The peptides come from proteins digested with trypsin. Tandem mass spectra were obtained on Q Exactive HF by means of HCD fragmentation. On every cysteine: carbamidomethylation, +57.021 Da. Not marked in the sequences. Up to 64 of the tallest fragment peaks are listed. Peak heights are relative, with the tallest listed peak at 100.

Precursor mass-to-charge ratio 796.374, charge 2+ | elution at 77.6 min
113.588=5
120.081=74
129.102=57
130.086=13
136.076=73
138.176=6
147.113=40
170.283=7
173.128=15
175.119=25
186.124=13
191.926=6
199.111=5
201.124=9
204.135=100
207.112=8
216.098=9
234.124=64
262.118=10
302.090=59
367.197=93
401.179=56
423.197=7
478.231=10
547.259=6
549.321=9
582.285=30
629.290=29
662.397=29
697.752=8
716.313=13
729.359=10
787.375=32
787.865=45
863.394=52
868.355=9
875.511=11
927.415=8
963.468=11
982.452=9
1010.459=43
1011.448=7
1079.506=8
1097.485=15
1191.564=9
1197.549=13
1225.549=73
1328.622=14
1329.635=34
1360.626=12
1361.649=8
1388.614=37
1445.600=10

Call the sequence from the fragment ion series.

The 2+ precursor ion, m/z 796.374, has neutral mass 1590.733 Da.

We read the y series from the C-terminus, starting from water plus a proton (19.018):
y1 147.113: +128.095 = K
y2 204.135: +57.022 = G
y3 367.197: +163.062 = Y
y5 582.285: +215.088 = a mass that would fit N + T, or Q + S
y6 729.359: +147.074 = F
y8 963.468: +234.109 = a mass that would fit A + Y, or F + S, or H + P
y10 1191.564: +228.096 = a mass that would fit D + L/I, or E + V, or M + P, or N + N
From the last y ion to the intact peptide (MH+): 400.18 = a gap, left open

In the b series, reading runs from the N-terminus and begins at a proton (1.007):
b ion 401.179: +400.172 = a gap, left open
b ion 629.290: +228.111 = a mass that would fit D + L/I, or E + V, or M + P
b ion 716.313: +87.023 = S
b ion 863.394: +147.081 = F
b ion 1010.459: +147.065 = F
b ion 1097.485: +87.026 = S
b ion 1225.549: +128.064 = Q
b ion 1388.614: +163.065 = Y
(MH+ - H2O) less the final b ion: 185.12 = a mass that would fit G + K

From these steps alone: <400.172><228.111>SFFSQYGK.

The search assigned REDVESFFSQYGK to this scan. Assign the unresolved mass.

RED weighs 400.171, for the gap of 400.172.
VE weighs 228.111, for the gap of 228.111.
Calculated mass 1590.731 Da; observed 1590.733 Da.

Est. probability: 0.99
Ion assignments:
| m/z | ion |
|---|---|
| 147.113 | y1 |
| 204.135 | y2 |
| 367.197 | y3 |
| 582.285 | y5 |
| 729.359 | y6 |
| 963.468 | y8 |
| 1191.564 | y10 |
| 401.179 | b3 |
| 629.290 | b5 |
| 716.313 | b6 |
| 863.394 | b7 |
| 1010.459 | b8 |
| 1097.485 | b9 |
| 1225.549 | b10 |
| 1388.614 | b11 |
| 129.102 | y1-H2O |
| 130.086 | y1-NH3 |
| 186.124 | y2-H2O |
| 478.231 | y4-NH3 |
| 423.197 | b7-H2O++ |
| 1197.549 | a10 |
| 1360.626 | a11 |
| 787.375 | prec-H2O++ |
| 787.865 | prec-NH3++ |
| 216.098 | int(SQ) |
| 120.081 | immonium F |
| 136.076 | immonium Y |